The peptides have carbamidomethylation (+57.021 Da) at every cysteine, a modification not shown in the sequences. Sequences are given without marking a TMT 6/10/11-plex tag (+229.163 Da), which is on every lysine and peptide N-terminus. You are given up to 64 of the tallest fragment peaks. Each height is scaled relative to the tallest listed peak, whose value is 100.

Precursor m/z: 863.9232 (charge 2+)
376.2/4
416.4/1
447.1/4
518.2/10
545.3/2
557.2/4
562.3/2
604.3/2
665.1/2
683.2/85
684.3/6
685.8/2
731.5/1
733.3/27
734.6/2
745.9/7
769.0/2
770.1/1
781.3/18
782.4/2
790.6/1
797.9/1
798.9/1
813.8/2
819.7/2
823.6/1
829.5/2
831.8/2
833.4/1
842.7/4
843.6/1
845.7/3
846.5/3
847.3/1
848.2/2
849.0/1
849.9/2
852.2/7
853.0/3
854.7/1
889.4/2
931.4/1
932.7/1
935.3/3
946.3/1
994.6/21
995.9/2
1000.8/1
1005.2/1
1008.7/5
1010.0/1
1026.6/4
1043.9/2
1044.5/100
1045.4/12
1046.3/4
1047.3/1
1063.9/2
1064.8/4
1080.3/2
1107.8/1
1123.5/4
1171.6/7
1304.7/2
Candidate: DASTEPTIPYDAAF
Match confidence: 0.90
PTMs: only the fixed ones
Formula: C75[13C]4H116N15[15N]O27
Mass error: +1.0 ppm
Backbone bonds with an ion: 3 of 13
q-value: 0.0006
Neutral mass: 1725.832 Da
Order not shown by the fragments: D1-T4, P6-I8, P9-F14
Fragment assignments:
604.3,b4
683.2,y6
684.3,y6 M+1
733.3,b5
994.6,y9
1026.6,b8-H2O
1044.5,b8
1045.4,b8 M+1

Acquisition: The sample under study is from Paratrimastix pyriformis. Experimental condition: material: cells; tmt channels: differential centrifugation subcellular fractions (LOPIT). Cleaved with trypsin. Note that the data were acquired on Orbitrap Fusion with CID fragmentation. Low-resolution MS/MS; allow 0.5 m/z on fragment masses.